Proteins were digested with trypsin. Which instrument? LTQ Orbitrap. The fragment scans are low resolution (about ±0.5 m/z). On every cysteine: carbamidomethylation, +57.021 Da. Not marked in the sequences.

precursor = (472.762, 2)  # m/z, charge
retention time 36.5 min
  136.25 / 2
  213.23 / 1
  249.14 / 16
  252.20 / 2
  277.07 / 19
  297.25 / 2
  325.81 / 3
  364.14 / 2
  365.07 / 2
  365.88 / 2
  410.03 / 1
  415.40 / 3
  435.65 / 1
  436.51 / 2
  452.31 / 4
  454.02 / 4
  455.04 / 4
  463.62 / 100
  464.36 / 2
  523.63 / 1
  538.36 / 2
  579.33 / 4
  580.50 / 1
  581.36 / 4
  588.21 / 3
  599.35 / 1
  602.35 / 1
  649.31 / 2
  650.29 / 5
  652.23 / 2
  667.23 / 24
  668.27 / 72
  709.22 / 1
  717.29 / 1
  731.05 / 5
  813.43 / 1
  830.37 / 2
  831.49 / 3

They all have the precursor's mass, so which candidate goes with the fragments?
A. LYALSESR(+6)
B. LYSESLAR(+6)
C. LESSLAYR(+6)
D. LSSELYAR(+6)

B
Tally of matched b and y ions: 3 for A, 9 for B, 2 for C and 3 for D.

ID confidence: very high, 99%
Peak labels:
463.62 p-H2O²⁺
668.27 y6
277.07 b2
249.14 a2
650.29 y6-H2O
452.31 y4
581.36 y5
831.49 y7
364.14 b3
136.25 Y immonium
252.20 y2